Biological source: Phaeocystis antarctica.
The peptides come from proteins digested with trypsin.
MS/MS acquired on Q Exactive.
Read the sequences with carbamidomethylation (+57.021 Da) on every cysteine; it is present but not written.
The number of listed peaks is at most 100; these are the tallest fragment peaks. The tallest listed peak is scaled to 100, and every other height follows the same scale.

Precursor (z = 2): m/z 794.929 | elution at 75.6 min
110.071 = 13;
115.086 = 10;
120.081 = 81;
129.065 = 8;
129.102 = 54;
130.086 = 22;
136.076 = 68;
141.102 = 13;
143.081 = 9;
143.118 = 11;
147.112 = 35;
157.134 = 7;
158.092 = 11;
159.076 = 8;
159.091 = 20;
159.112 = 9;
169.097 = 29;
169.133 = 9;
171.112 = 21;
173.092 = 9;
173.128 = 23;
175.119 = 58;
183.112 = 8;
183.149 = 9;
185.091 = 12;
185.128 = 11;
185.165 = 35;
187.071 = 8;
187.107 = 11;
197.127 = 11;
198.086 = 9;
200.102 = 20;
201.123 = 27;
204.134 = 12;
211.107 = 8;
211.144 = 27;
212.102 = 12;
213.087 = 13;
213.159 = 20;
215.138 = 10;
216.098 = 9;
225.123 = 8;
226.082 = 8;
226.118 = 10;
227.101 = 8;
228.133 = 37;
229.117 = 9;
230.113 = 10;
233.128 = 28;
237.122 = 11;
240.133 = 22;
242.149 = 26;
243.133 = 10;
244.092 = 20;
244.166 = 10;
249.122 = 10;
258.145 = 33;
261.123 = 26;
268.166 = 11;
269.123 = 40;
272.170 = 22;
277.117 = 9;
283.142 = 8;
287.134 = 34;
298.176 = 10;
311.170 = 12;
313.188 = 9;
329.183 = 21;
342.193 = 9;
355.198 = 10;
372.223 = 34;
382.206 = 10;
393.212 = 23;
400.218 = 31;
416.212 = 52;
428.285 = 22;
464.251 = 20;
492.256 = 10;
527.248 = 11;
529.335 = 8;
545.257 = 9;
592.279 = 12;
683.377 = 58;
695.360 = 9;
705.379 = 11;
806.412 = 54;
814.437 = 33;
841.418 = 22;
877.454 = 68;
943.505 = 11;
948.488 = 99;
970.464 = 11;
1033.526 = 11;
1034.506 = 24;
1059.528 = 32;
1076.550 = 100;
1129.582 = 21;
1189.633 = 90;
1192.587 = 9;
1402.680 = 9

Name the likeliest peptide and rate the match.
AASGILQAATLMQASR
Probability correct: 99%
Alternative assignments: none close

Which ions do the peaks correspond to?
y10 = 1076.550 | y9 = 948.488 | y11 = 1189.633 | y8 = 877.454 | y1 = 175.119 | y7 = 806.412 | b4-H2O = 269.123 | a5 = 372.223 | b4 = 287.134 | internal SGI = 258.145 | y10-NH3 = 1059.528 | b5 = 400.218 | internal SGI-H2O = 240.133 | internal ASGI = 329.183 | b3-H2O = 212.102 | y5 = 592.279 | y1-NH3 = 158.092 | a2 = 115.086 | b5-H2O = 382.206 | b3 = 230.113 | internal ASG = 216.098 | b2 = 143.081 | internal ASG-H2O = 198.086 | internal LQA = 313.188
Probably mixed in: TVPYWEGDITPALK, 2+, precursor 795.41. Ions: y1 = 147.112 | b2 = 201.123 | b3 = 298.176 | y4 = 428.285 | y5 = 529.335 | y9 = 943.505 | y10 = 1129.582